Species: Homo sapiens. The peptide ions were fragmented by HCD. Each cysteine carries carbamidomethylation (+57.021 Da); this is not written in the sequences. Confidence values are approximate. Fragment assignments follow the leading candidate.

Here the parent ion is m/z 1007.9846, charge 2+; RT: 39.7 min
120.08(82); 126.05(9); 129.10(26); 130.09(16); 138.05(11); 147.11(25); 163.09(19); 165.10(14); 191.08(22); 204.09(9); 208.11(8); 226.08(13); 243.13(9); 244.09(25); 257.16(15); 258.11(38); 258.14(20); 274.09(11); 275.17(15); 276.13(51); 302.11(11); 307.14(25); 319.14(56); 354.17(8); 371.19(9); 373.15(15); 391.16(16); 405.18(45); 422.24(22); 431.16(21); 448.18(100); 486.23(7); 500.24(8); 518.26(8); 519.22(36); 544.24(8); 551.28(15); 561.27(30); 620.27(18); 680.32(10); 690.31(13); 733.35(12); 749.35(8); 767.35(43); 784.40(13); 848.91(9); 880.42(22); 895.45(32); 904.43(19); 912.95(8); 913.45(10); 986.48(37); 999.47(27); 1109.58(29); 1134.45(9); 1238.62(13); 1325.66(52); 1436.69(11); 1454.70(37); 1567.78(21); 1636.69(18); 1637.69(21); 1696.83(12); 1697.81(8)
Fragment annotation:
* 120.08 = F immonium
* 129.10 = y1-H2O
* 130.09 = y1-NH3
* 147.11 = y1
* 163.09 = a1
* 191.08 = b1
* 243.13 = int. EL
* 257.16 = y2-H2O
* 258.11 = int. QE
* 258.14 = y2-NH3
* 275.17 = y2
* 276.13 = int. FQ
* 302.11 = b2-NH3
* 319.14 = b2
* 371.19 = int. QEL
* 405.18 = int. EFQ
* 422.24 = y3
* 431.16 = b3-NH3
* 448.18 = b3
* 500.24 = int. QELE
* 544.24 = b4-NH3
* 551.28 = y4
* 561.27 = b4
* 680.32 = y5
* 690.31 = b5
* 749.35 = y6-H2O
* 767.35 = y6
* 784.40 = y13^2+
* 848.91 = y14^2+
* 895.45 = y7
* 904.43 = y15-NH3^2+
* 912.95 = y15^2+
* 913.45 = y15^2+ iso1
* 999.47 = prec-NH3^2+
* 1109.58 = y9
* 1238.62 = y10
* 1325.66 = y11
* 1436.69 = y12-H2O
* 1454.70 = y12
* 1567.78 = y13
* 1696.83 = y14
Best hit: [Carbamyl]-FQELESETLKSEEFQK
Estimated confidence: confident
Other possibilities: none close
Elemental formula: C88H135N21O33; Theoretical neutral mass: 2013.9531 Da; Error: +0.8 ppm; Backbone bonds with an ion: 14 of 15; Order not fixed by the main ion series: T8-L9